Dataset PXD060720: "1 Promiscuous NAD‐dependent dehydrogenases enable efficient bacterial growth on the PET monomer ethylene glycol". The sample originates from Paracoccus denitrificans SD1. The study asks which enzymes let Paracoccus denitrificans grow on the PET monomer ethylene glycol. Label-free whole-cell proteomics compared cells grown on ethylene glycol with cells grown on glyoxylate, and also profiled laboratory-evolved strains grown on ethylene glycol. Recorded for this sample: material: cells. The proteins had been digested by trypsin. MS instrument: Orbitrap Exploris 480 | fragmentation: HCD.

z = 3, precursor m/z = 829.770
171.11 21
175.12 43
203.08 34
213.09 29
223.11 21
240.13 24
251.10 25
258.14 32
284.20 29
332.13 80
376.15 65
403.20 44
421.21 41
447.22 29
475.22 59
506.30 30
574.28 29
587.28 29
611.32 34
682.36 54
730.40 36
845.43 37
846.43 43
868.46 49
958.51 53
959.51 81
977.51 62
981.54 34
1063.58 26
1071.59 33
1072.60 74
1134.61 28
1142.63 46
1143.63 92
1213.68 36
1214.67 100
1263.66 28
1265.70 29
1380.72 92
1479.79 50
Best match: GISYLPDYVVN[Deamidated]GGGIISVAGEIHR
Reliability: firm
Also possible: none close
Modified residues: deamidation on N11 | Calculated monoisotopic mass: 2486.2805 Da | Intensity explained: 44% | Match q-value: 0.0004
Peak labels: 1380.72 is y14 | 376.15 is internal PDY | 977.51 is y19^2 | 475.22 is internal PDYV | 682.36 is y6 | 1479.79 is y15 | 868.46 is y8 | 403.20 is b4-18 | 175.12 is y1 | 421.21 is b4 | 981.54 is y9 | 611.32 is y5 | 258.14 is b3 | 1265.70 is y13 | 574.28 is internal PDYVV | 284.20 is internal GII | 240.13 is b3-18 | 171.11 is b2